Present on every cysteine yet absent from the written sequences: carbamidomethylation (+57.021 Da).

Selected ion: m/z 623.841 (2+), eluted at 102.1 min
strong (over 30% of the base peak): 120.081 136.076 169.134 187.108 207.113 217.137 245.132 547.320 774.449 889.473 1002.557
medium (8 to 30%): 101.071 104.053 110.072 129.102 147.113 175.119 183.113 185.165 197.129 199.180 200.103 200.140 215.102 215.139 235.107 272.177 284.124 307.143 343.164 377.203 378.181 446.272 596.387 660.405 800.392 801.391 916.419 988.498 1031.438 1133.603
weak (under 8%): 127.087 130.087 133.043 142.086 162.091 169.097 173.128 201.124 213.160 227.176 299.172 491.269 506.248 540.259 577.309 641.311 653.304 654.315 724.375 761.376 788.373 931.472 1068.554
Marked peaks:
175.119,y1
446.272,y4
547.320,y5
660.405,y6
774.449,y7
889.473,y8
1002.557,y9
1133.603,y10
245.132,b2
217.137,a2
343.164,internal-IDN
104.053,Imm-M
Ranking:
  IMIDNITGLTR - 99%
Calculated monoisotopic mass: 1245.6751 Da | Share of listed intensity explained: 31% | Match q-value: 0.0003 | Precursor neutral mass: 1245.667 Da | Residues the ladder does not order: G8-T10

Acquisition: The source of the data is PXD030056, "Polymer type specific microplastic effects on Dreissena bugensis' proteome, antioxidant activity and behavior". Sampled organism(s): Dreissena rostriformis bugensis. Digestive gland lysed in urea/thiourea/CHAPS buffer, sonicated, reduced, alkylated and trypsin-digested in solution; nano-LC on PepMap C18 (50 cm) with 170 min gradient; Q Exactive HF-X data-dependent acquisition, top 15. Sample conditions: material: digestive gland. Proteins were subjected to digestion with trypsin. The spectra were recorded on Q Exactive HF-X.